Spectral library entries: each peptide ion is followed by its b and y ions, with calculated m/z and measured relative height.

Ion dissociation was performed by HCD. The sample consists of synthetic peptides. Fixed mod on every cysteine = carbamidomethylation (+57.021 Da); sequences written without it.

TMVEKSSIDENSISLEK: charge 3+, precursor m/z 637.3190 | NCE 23
1. 147.113(2) (y1)
2. 233.095(28) (b2)
3. 276.155(3) (y2)
4. 332.164(4) (b3)
5. 461.206(1) (b4)
6. 476.271(10) (y4)
7. 496.242(1) (b9++)
8. 517.754(2) (y9++)
9. 560.763(3) (b10++)
10. 589.356(7) (y5)
11. 661.301(4) (b12++)
12. 676.388(9) (y6)
13. 763.365(1) (b7)
14. 789.896(17) (y14++)
15. 839.431(100) (y15++)
16. 876.450(1) (b8)
17. 904.951(5) (y16++)
18. 919.473(5) (y8)
19. 991.477(2) (b9)
20. 1034.500(6) (y9)

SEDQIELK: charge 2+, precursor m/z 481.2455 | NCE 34
1. 147.113(39) (y1)
2. 217.082(71) (b2)
3. 260.197(62) (y2)
4. 332.109(13) (b3)
5. 389.239(37) (y3)
6. 460.167(7) (b4)
7. 502.324(36) (y4)
8. 630.382(20) (y5)
9. 745.409(100) (y6)
10. 874.452(9) (y7)

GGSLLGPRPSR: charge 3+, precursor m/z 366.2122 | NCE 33
1. 115.050(8) (b2)
2. 175.119(9) (y1)
3. 202.082(4) (b3)
4. 306.682(6) (y5++)
5. 335.193(55) (y6++)
6. 359.204(14) (y3)
7. 391.735(100) (y7++)
8. 448.277(30) (y8++)
9. 491.793(30) (y9++)
10. 520.304(3) (y10++)
11. 669.379(1) (y6)

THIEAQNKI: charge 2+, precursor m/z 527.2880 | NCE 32
1. 132.102(2) (y1)
2. 239.114(100) (b2)
3. 260.197(11) (y2)
4. 352.198(31) (b3)
5. 374.240(10) (y3)
6. 461.741(2) (b8++)
7. 476.764(19) (y8++)
8. 481.241(18) (b4)
9. 502.298(3) (y4)
10. 552.278(17) (b5)
11. 573.336(10) (y5)
12. 680.336(18) (b6)
13. 702.378(22) (y6)
14. 794.379(10) (b7)
15. 815.462(44) (y7)
16. 922.474(2) (b8)

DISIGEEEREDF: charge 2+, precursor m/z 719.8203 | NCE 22
1. 166.086(8) (y1)
2. 229.118(32) (b2)
3. 281.113(9) (y2)
4. 316.150(35) (b3)
5. 410.156(3) (y3)
6. 429.234(7) (b4)
7. 486.256(6) (b5)
8. 505.707(2) (y8++)
9. 562.249(16) (y9++)
10. 566.257(8) (y4)
11. 605.765(54) (y10++)
12. 615.298(4) (b6)
13. 637.281(14) (b11++)
14. 662.307(2) (y11++)
15. 695.299(10) (y5)
16. 744.341(2) (b7)
17. 824.342(15) (y6)
18. 873.384(2) (b8)
19. 953.385(14) (y7)
20. 1010.406(100) (y8)
21. 1029.485(4) (b9)
22. 1123.490(16) (y9)
23. 1158.527(5) (b10)
24. 1210.522(32) (y10)
25. 1273.554(4) (b11)

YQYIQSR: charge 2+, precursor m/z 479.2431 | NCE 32
1. 175.119(12) (y1)
2. 262.151(7) (y2)
3. 292.129(22) (b2)
4. 390.210(13) (y3)
5. 455.193(2) (b3)
6. 503.294(23) (y4)
7. 666.357(100) (y5)
8. 794.416(15) (y6)

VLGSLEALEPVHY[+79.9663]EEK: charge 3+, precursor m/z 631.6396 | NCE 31
1. 147.113(16) (y1)
2. 213.160(38) (b2)
3. 270.181(8) (b3)
4. 276.155(5) (y2)
5. 357.213(3) (b4)
6. 491.208(16) (y7++)
7. 612.271(10) (y9++)
8. 647.789(21) (y10++)
9. 712.311(21) (y11++)
10. 768.853(16) (y12++)
11. 785.287(21) (y5)
12. 812.369(17) (y13++)
13. 840.879(94) (y14++)
14. 884.355(3) (y6)
15. 897.422(25) (y15++)
16. 981.408(100) (y7)
17. 1110.450(16) (y8)
18. 1223.534(22) (y9)
19. 1294.572(18) (y10)
20. 1423.614(3) (y11)

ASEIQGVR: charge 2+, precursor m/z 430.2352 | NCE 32
1. 159.076(26) (b2)
2. 175.119(29) (y1)
3. 230.137(2) (y4++)
4. 274.187(4) (y2)
5. 286.679(6) (y5++)
6. 288.119(17) (b3)
7. 331.209(62) (y3)
8. 401.203(3) (b4)
9. 459.267(100) (y4)
10. 572.352(89) (y5)
11. 701.394(65) (y6)
12. 788.426(23) (y7)

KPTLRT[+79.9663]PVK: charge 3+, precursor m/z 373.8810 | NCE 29
1. 147.113(100) (y1)
2. 226.155(12) (b2)
3. 246.181(14) (y2)
4. 343.234(60) (y3)
5. 487.265(16) (b8++)
6. 496.270(61) (y8++)
7. 524.248(5) (y4)
8. 894.481(9) (y7)

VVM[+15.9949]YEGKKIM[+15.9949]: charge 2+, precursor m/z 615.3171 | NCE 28
1. 166.053(18) (y1)
2. 199.144(24) (b2)
3. 279.137(9) (y2)
4. 346.180(30) (b3)
5. 407.232(8) (y3)
6. 442.731(3) (y7++)
7. 509.243(4) (b4)
8. 516.249(100) (y8++)
9. 532.794(7) (b9++)
10. 535.327(4) (y4)
11. 565.783(44) (y9++)
12. 592.349(29) (y5)
13. 721.391(18) (y6)
14. 823.402(3) (b7)
15. 884.455(46) (y7)
16. 951.497(5) (b8)
17. 1031.490(28) (y8)
18. 1064.581(9) (b9)

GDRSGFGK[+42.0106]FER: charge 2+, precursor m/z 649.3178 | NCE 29
1. 173.056(3) (b2)
2. 175.119(21) (y1)
3. 304.162(3) (y2)
4. 329.157(11) (b3)
5. 416.189(4) (b4)
6. 424.206(4) (b8++)
7. 451.230(3) (y3)
8. 563.294(100) (y9++)
9. 620.279(4) (b6)
10. 620.807(1) (y10++)
11. 621.336(2) (y4)
12. 677.300(1) (b7)
13. 678.357(12) (y5)
14. 825.425(5) (y6)
15. 847.406(13) (b8)
16. 882.447(10) (y7)
17. 969.479(21) (y8)
18. 994.474(6) (b9)
19. 1123.517(18) (b10)

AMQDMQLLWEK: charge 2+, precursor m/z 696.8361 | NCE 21
1. 147.113(24) (y1)
2. 203.085(28) (b2)
3. 276.155(38) (y2)
4. 331.143(17) (b3)
5. 446.170(10) (b4)
6. 462.235(70) (y3)
7. 575.319(25) (y4)
8. 577.211(17) (b5)
9. 595.797(100) (y9++)
10. 661.318(27) (y10++)
11. 816.461(22) (y6)
12. 818.354(18) (b7)
13. 931.438(41) (b8)
14. 947.502(21) (y7)
15. 1062.529(49) (y8)
16. 1117.517(10) (b9)
17. 1190.587(60) (y9)
18. 1246.559(8) (b10)

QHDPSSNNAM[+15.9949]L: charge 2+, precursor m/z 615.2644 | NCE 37
1. 132.102(13) (y1)
2. 266.125(43) (b2)
3. 279.137(100) (y2)
4. 381.152(52) (b3)
5. 440.681(38) (b8++)
6. 476.199(17) (b9++)
7. 766.311(45) (b7)
8. 880.354(25) (b8)
9. 951.391(33) (b9)